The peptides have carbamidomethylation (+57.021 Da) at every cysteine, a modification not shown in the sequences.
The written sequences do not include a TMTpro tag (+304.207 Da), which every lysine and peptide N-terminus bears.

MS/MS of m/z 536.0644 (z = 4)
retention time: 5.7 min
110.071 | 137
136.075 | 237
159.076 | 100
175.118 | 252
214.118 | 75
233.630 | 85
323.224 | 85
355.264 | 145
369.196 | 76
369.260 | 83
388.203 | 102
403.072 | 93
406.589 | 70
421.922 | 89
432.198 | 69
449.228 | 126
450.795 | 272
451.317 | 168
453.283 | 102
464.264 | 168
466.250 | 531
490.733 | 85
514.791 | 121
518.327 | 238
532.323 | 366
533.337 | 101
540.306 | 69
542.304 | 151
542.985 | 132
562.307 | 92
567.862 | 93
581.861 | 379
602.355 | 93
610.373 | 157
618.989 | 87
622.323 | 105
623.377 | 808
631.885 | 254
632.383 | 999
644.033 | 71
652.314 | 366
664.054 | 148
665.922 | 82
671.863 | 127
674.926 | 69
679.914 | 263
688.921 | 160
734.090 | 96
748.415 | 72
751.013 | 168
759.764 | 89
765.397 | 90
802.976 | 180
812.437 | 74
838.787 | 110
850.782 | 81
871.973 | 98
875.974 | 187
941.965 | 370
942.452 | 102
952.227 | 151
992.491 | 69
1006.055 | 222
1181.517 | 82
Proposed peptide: KYYVTIIDAPGHR
Chance of being right: 99%
Not ruled out: none found
PTMs: only the fixed ones
Elemental formula: C87[13C]14H159N21[15N]4O25
Theoretical neutral mass: 2140.2290 Da
Share of listed intensity explained: 50%
Neutral mass: 2140.228 Da
Termini: one end was not made by the enzyme
Assignments: imm(H) = 110.071 | imm(Y) = 136.075 | y1+ = 175.118 | y4++ = 233.630 | y3+ = 369.196 | b1++ = 369.260 | y4-NH3+ = 449.228 | b2++ = 450.795 | y4+ = 466.250 | b3++ = 532.323 | b4++ = 581.861 | b5-H2O++ = 623.377 | b5++ = 632.383 | y6+ = 652.314 | b6-H2O++ = 679.914 | b6++ = 688.921 | y7+ = 765.397 | b8++ = 802.976

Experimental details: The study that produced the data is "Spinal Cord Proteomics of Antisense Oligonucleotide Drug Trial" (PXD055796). Derived from Homo sapiens. Recorded for this sample: run type: fraction series; material: spinal cord tissue; extract: high-pH reversed-phase peptide fraction; fraction: 25. Digest: trypsin. Spectra from Orbitrap Astral, fragmentation method HCD.